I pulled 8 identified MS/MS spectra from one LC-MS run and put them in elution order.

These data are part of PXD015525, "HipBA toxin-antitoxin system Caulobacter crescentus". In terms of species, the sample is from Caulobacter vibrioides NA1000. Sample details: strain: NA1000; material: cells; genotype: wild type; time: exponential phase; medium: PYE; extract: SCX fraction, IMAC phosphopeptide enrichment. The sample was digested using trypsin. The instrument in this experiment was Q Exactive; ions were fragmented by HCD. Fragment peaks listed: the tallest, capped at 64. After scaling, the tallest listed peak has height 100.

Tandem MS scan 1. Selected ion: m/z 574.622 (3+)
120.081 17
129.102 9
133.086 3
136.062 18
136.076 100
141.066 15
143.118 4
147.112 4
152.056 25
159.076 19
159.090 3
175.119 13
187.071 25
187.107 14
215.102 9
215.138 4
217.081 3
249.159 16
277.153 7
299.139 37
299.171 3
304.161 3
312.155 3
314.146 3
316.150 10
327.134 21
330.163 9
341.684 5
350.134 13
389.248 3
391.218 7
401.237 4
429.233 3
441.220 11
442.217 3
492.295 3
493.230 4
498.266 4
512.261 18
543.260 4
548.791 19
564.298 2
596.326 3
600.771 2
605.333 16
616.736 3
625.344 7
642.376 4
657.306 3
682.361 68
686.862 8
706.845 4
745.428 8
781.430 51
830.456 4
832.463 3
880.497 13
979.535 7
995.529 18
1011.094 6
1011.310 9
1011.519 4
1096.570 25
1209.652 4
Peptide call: GEYYLTDVVGLAHER (confidence 0.99)
From protein: Bifunctional protein GlmU (glmU, B8GYT1)
Protein positions: 205-219
Observed mass: 1720.844 Da
Residues whose order the peaks leave open: G1-E2
Peaks accounted for:
120.081 17 ?
129.102 9 ?
133.086 3 ?
136.062 18 ?
136.076 100 imm. Y
141.066 15 ?
143.118 4 ?
147.112 4 ?
152.056 25 ?
159.076 19 a2
159.090 3 ?
175.119 13 y1
187.071 25 b2
187.107 14 int(DV-CO)
215.102 9 int(DV)
215.138 4 int(LT)
217.081 3 int(TD)
249.159 16 int(YL-CO)
277.153 7 int(YL)
299.139 37 int(YY-CO)
299.171 3 ?
304.161 3 y2
312.155 3 int(LTD-H2O)
314.146 3 ?
316.150 10 int(TDV)
327.134 21 int(YY)
330.163 9 int(LTD)
341.684 5 y6^2
350.134 13 b3
389.248 3 ?
391.218 7 y7^2
401.237 4 ?
429.233 3 int(LTDV)
441.220 11 y3
442.217 3 ?
492.295 3 ?
493.230 4 int(YLTD)
498.266 4 y9^2
512.261 18 y4
543.260 4 ?
548.791 19 y10^2
564.298 2 ?
596.326 3 y11-H2O^2
600.771 2 ?
605.333 16 y11^2
616.736 3 ?
625.344 7 y5
642.376 4 ?
657.306 3 ?
682.361 68 y6
686.862 8 y12^2
706.845 4 ?
745.428 8 ?
781.430 51 y7
830.456 4 ?
832.463 3 ?
880.497 13 y8
979.535 7 ?
995.529 18 y9
1011.094 6 ?
1011.310 9 ?
1011.519 4 ?
1096.570 25 y10
1209.652 4 y11

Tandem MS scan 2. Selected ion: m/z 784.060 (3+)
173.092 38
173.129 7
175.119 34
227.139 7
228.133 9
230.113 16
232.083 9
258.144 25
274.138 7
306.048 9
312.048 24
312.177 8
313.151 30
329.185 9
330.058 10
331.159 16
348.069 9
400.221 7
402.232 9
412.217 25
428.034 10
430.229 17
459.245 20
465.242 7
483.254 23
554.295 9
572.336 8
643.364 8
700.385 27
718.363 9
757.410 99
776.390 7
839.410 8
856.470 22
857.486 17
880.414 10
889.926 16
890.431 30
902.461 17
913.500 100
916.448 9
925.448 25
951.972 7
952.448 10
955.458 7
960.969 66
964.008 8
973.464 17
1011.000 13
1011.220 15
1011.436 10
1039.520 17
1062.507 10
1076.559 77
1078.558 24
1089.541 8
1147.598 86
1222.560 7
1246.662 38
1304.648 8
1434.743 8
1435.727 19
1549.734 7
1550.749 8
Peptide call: TATGVAATQDGMVAYGVGGALFHR (confidence 0.99)
From protein: TonB-dependent receptor (CCNA_03248, A0A0H3CB68)
Protein positions: 475-498
Observed mass: 2349.158 Da
Residues whose order the peaks leave open: T1-A2
Peaks accounted for:
173.092 38 b2
173.129 7 ?
175.119 34 y1
227.139 7 ?
228.133 9 int(GVA)
230.113 16 int(TQ)
232.083 9 ?
258.144 25 int(TGV)
274.138 7 b3
306.048 9 ?
312.048 24 ?
312.177 8 y2
313.151 30 b4-H2O
329.185 9 ?
330.058 10 ?
331.159 16 b4
348.069 9 ?
400.221 7 ?
402.232 9 a5
412.217 25 b5-H2O
428.034 10 ?
430.229 17 b5
459.245 20 y3
465.242 7 ?
483.254 23 b6-H2O
554.295 9 b7-H2O
572.336 8 y4
643.364 8 y5
700.385 27 y6
718.363 9 ?
757.410 99 y7
776.390 7 ?
839.410 8 y16^2
856.470 22 y8
857.486 17 ?
880.414 10 ?
889.926 16 y17^2
890.431 30 y17^2+i
902.461 17 ?
913.500 100 y9
916.448 9 b10
925.448 25 y18^2
951.972 7 y19-H2O^2
952.448 10 y19-NH3^2
955.458 7 b11-H2O
960.969 66 y19^2
964.008 8 ?
973.464 17 b11
1011.000 13 ?
1011.220 15 ?
1011.436 10 ?
1039.520 17 ?
1062.507 10 ?
1076.559 77 y10
1078.558 24 ?
1089.541 8 y22^2
1147.598 86 y11
1222.560 7 ?
1246.662 38 y12
1304.648 8 ?
1434.743 8 y14
1435.727 19 ?
1549.734 7 y15
1550.749 8 y15+i

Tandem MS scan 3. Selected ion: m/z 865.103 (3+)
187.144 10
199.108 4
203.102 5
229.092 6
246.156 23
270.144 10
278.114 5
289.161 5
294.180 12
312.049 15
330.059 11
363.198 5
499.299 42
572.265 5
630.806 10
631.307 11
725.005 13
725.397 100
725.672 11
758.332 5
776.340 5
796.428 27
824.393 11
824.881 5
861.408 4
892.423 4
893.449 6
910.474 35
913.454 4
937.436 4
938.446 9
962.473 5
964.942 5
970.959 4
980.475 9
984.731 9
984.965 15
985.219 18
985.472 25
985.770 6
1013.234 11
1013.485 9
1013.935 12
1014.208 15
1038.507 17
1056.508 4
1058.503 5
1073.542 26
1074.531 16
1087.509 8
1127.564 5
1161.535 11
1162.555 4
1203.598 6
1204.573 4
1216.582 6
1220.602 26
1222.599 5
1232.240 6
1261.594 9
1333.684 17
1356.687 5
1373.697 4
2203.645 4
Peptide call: TTTQSAGEITGNVLFYNAPEPLNR (confidence 0.90)
From protein: SapC surface layer protein (CCNA_00215, A0A0H3C4Q7)
Protein positions: 2-25
Observed mass: 2592.287 Da
Residues whose order the peaks leave open: T3-E8, I9-N12, P19-E20, P21-L22, N23-R24
Peaks accounted for:
187.144 10 ?
199.108 4 ?
203.102 5 b2
229.092 6 ?
246.156 23 ?
270.144 10 ?
278.114 5 int(YN)
289.161 5 y2
294.180 12 ?
312.049 15 ?
330.059 11 ?
363.198 5 y6^2
499.299 42 y4
572.265 5 b6-H2O
630.806 10 ?
631.307 11 ?
725.005 13 ?
725.397 100 y6
725.672 11 ?
758.332 5 b8-H2O
776.340 5 b8
796.428 27 y7
824.393 11 ?
824.881 5 ?
861.408 4 ?
892.423 4 ?
893.449 6 y8-NH3
910.474 35 y8
913.454 4 ?
937.436 4 ?
938.446 9 ?
962.473 5 ?
964.942 5 ?
970.959 4 ?
980.475 9 ?
984.731 9 ?
984.965 15 ?
985.219 18 ?
985.472 25 ?
985.770 6 ?
1013.234 11 ?
1013.485 9 ?
1013.935 12 ?
1014.208 15 ?
1038.507 17 ?
1056.508 4 y9-NH3
1058.503 5 ?
1073.542 26 y9
1074.531 16 ?
1087.509 8 ?
1127.564 5 ?
1161.535 11 b12
1162.555 4 ?
1203.598 6 ?
1204.573 4 ?
1216.582 6 ?
1220.602 26 y10
1222.599 5 ?
1232.240 6 ?
1261.594 9 ?
1333.684 17 y11
1356.687 5 ?
1373.697 4 b14
2203.645 4 ?

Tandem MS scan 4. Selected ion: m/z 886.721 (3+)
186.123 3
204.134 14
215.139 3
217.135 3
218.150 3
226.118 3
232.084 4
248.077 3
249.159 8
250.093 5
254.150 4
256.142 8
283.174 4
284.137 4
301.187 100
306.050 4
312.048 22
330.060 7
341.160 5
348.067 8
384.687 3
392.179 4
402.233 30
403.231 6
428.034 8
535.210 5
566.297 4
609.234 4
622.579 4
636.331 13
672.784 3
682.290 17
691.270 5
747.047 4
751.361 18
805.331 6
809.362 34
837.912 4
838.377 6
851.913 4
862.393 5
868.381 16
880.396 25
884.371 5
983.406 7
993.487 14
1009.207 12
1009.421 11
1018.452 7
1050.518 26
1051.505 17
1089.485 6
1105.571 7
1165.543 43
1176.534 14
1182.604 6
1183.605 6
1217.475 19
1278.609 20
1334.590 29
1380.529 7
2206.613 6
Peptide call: IGHDQMWDSM[Oxidation]YLDGLEDAYTPGK (confidence 0.99)
From protein: Acetyl-CoA acetyltransferase (CCNA_00938, A0A0H3C4Z7)
Protein positions: 137-159
Observed mass: 2657.141 Da
Residues whose order the peaks leave open: I1-M6, S9-M10, A18-Y19, G22-K23
Peaks accounted for:
186.123 3 y2-H2O
204.134 14 y2
215.139 3 ?
217.135 3 ?
218.150 3 ?
226.118 3 ?
232.084 4 ?
248.077 3 ?
249.159 8 ?
250.093 5 ?
254.150 4 ?
256.142 8 ?
283.174 4 y3-H2O
284.137 4 ?
301.187 100 y3
306.050 4 ?
312.048 22 ?
330.060 7 ?
341.160 5 ?
348.067 8 ?
384.687 3 ?
392.179 4 int(YLD)
402.233 30 y4
403.231 6 ?
428.034 8 ?
535.210 5 ?
566.297 4 ?
609.234 4 b10^2
622.579 4 ?
636.331 13 y6
672.784 3 ?
682.290 17 b6
691.270 5 ?
747.047 4 ?
751.361 18 y7
805.331 6 ?
809.362 34 ?
837.912 4 ?
838.377 6 y15^2
851.913 4 ?
862.393 5 y8-H2O
868.381 16 b7
880.396 25 y8
884.371 5 ?
983.406 7 b8
993.487 14 y9
1009.207 12 ?
1009.421 11 ?
1018.452 7 ?
1050.518 26 y10
1051.505 17 ?
1089.485 6 ?
1105.571 7 ?
1165.543 43 y11
1176.534 14 ?
1182.604 6 ?
1183.605 6 ?
1217.475 19 b10
1278.609 20 y12
1334.590 29 ?
1380.529 7 b11
2206.613 6 ?

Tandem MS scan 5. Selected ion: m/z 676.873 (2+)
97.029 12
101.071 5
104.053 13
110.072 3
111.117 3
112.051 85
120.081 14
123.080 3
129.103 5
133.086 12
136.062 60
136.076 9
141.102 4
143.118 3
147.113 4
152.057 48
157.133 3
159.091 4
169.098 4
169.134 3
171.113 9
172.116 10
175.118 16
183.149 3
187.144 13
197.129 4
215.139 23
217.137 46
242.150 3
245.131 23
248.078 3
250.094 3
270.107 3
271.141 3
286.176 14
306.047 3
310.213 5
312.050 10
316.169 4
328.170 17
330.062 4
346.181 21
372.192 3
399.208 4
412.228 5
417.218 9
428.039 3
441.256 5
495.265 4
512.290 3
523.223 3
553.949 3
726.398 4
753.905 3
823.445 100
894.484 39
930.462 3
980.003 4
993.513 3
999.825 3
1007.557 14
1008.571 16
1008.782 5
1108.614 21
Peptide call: MLTLAPAYAVFR (confidence 0.99)
From protein: Metal-dependent hydrolase (CCNA_00695, A0A0H3C7L1)
Protein positions: 485-496
Observed mass: 1351.731 Da
Residues whose order the peaks leave open: M1-L2, A7-F11
Peaks accounted for:
97.029 12 ?
101.071 5 ?
104.053 13 imm. M
110.072 3 ?
111.117 3 ?
112.051 85 ?
120.081 14 imm. F
123.080 3 ?
129.103 5 ?
133.086 12 ?
136.062 60 ?
136.076 9 imm. Y
141.102 4 int(AP-CO)
143.118 3 int(AV-CO)
147.113 4 ?
152.057 48 ?
157.133 3 ?
159.091 4 ?
169.098 4 int(AP)
169.134 3 ?
171.113 9 int(AV)
172.116 10 ?
175.118 16 y1
183.149 3 ?
187.144 13 int(LT-CO)
197.129 4 int(LT-H2O)
215.139 23 int(LT)
217.137 46 a2
242.150 3 ?
245.131 23 b2
248.078 3 ?
250.094 3 ?
270.107 3 ?
271.141 3 ?
286.176 14 int(TLA)
306.047 3 ?
310.213 5 ?
312.050 10 ?
316.169 4 ?
328.170 17 b3-H2O
330.062 4 ?
346.181 21 b3
372.192 3 ?
399.208 4 ?
412.228 5 y7^2
417.218 9 ?
428.039 3 ?
441.256 5 b4-H2O
495.265 4 ?
512.290 3 b5-H2O
523.223 3 ?
553.949 3 ?
726.398 4 y6
753.905 3 ?
823.445 100 y7
894.484 39 y8
930.462 3 ?
980.003 4 ?
993.513 3 ?
999.825 3 ?
1007.557 14 y9
1008.571 16 ?
1008.782 5 ?
1108.614 21 y10

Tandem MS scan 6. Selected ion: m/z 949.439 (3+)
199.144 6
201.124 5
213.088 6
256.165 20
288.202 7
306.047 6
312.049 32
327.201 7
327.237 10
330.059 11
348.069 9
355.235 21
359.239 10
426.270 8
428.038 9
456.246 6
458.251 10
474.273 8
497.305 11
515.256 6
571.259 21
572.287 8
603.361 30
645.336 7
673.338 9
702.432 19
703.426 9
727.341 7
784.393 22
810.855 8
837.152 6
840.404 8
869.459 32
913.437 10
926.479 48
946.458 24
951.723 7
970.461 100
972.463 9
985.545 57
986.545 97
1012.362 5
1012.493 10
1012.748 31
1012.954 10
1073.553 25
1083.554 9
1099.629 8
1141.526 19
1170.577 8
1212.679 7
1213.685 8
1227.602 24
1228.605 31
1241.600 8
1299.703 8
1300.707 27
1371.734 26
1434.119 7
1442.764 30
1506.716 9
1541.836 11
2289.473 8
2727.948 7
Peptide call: TQREPDLADDVTDYGSIGEFYDALR (confidence 0.99)
From protein: Ferritin superfamily protein (CCNA_00592, A0A0H3C532)
Protein positions: 166-190
Observed mass: 2845.295 Da
Residues whose order the peaks leave open: T1-E4, P5-D6, L7-D10, V11-Y14, F20-Y21, L24-R25
Peaks accounted for:
199.144 6 ?
201.124 5 ?
213.088 6 b2-NH3
256.165 20 ?
288.202 7 y2
306.047 6 ?
312.049 32 ?
327.201 7 ?
327.237 10 ?
330.059 11 ?
348.069 9 ?
355.235 21 ?
359.239 10 y3
426.270 8 ?
428.038 9 ?
456.246 6 ?
458.251 10 ?
474.273 8 y4
497.305 11 ?
515.256 6 b4
571.259 21 b10^2
572.287 8 ?
603.361 30 ?
645.336 7 ?
673.338 9 ?
702.432 19 ?
703.426 9 ?
727.341 7 b6
784.393 22 y6
810.855 8 ?
837.152 6 ?
840.404 8 ?
869.459 32 ?
913.437 10 y7
926.479 48 ?
946.458 24 ?
951.723 7 ?
970.461 100 y8
972.463 9 ?
985.545 57 ?
986.545 97 ?
1012.362 5 ?
1012.493 10 ?
1012.748 31 ?
1012.954 10 ?
1073.553 25 ?
1083.554 9 y9
1099.629 8 ?
1141.526 19 b10
1170.577 8 y10
1212.679 7 ?
1213.685 8 ?
1227.602 24 y11
1228.605 31 y11+i
1241.600 8 ?
1299.703 8 ?
1300.707 27 ?
1371.734 26 ?
1434.119 7 ?
1442.764 30 ?
1506.716 9 ?
1541.836 11 ?
2289.473 8 ?
2727.948 7 ?
Likely co-fragmented peptide: VVGVVAASNLPADVPAFLR/2 at m/z 948.04, with b2 at 199.14, b3 at 256.17, b4 at 355.24, y5 at 603.36, y6 at 702.43, y9 at 985.55, y11 at 1212.68, y12 at 1299.70

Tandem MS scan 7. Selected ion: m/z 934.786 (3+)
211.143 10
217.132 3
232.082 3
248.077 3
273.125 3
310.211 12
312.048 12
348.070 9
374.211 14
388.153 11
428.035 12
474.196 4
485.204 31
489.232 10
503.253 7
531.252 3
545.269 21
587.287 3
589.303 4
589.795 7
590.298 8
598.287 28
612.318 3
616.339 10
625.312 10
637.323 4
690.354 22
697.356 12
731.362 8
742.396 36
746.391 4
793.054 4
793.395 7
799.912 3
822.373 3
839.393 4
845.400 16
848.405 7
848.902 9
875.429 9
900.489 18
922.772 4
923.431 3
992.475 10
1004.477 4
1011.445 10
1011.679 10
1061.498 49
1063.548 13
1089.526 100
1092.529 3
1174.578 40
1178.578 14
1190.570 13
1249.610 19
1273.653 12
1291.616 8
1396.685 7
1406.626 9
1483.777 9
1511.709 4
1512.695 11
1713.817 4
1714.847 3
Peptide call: VREGFTPLYDAFDTTPFNDIEGAAR (confidence 0.99)
From protein: Acetylornithine aminotransferase 1 (argD1, Q9AAL3)
Protein positions: 144-168
Observed mass: 2801.336 Da
Residues whose order the peaks leave open: V1-F5, P7-L8, G22-R25
Peaks accounted for:
211.143 10 int(PL)
217.132 3 ?
232.082 3 ?
248.077 3 ?
273.125 3 ?
310.211 12 ?
312.048 12 ?
348.070 9 ?
374.211 14 y4
388.153 11 ?
428.035 12 ?
474.196 4 int(PFND)
485.204 31 ?
489.232 10 int(PLYD)
503.253 7 y5
531.252 3 ?
545.269 21 y10^2
587.287 3 y11-NH3^2
589.303 4 b5
589.795 7 b10^2
590.298 8 b10^2+i
598.287 28 ?
612.318 3 ?
616.339 10 y6
625.312 10 b11^2
637.323 4 y12-H2O^2
690.354 22 b6
697.356 12 ?
731.362 8 y7
742.396 36 ?
746.391 4 ?
793.054 4 ?
793.395 7 ?
799.912 3 ?
822.373 3 ?
839.393 4 ?
845.400 16 y8
848.405 7 b15-H2O^2
848.902 9 b15-NH3^2
875.429 9 ?
900.489 18 b8
922.772 4 ?
923.431 3 ?
992.475 10 y9
1004.477 4 ?
1011.445 10 ?
1011.679 10 ?
1061.498 49 ?
1063.548 13 b9
1089.526 100 y10
1092.529 3 ?
1174.578 40 ?
1178.578 14 b10
1190.570 13 y11
1249.610 19 b11
1273.653 12 ?
1291.616 8 y12
1396.685 7 b12
1406.626 9 y13
1483.777 9 ?
1511.709 4 b13
1512.695 11 ?
1713.817 4 b15
1714.847 3 ?

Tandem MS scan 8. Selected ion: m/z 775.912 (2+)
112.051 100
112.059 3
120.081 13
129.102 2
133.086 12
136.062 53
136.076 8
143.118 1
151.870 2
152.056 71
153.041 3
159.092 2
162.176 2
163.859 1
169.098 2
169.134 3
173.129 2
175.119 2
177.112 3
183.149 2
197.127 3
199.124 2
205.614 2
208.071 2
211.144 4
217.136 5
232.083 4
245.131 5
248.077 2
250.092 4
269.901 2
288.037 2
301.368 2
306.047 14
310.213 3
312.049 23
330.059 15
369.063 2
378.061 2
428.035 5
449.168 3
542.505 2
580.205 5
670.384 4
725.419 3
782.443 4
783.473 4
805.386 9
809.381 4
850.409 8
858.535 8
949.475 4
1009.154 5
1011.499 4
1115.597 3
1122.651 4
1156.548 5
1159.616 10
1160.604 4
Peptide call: IMFPLVANVDEFR (confidence 0.90)
From protein: phosphoenolpyruvate--protein phosphotransferase (ptsP, A0A0H3C823)
Protein positions: 567-579
Observed mass: 1549.809 Da
Residues whose order the peaks leave open: I1-M2, P4-L5, A7-F12
Peaks accounted for:
112.051 100 ?
112.059 3 ?
120.081 13 imm. F
129.102 2 ?
133.086 12 ?
136.062 53 ?
136.076 8 ?
143.118 1 ?
151.870 2 ?
152.056 71 ?
153.041 3 ?
159.092 2 ?
162.176 2 ?
163.859 1 ?
169.098 2 ?
169.134 3 ?
173.129 2 ?
175.119 2 y1
177.112 3 ?
183.149 2 ?
197.127 3 ?
199.124 2 ?
205.614 2 ?
208.071 2 ?
211.144 4 ?
217.136 5 a2
232.083 4 ?
245.131 5 b2
248.077 2 ?
250.092 4 ?
269.901 2 ?
288.037 2 ?
301.368 2 ?
306.047 14 ?
310.213 3 ?
312.049 23 ?
330.059 15 ?
369.063 2 ?
378.061 2 ?
428.035 5 ?
449.168 3 ?
542.505 2 ?
580.205 5 ?
670.384 4 ?
725.419 3 ?
782.443 4 ?
783.473 4 ?
805.386 9 ?
809.381 4 ?
850.409 8 y7
858.535 8 ?
949.475 4 y8
1009.154 5 ?
1011.499 4 ?
1115.597 3 ?
1122.651 4 ?
1156.548 5 ?
1159.616 10 y10
1160.604 4 ?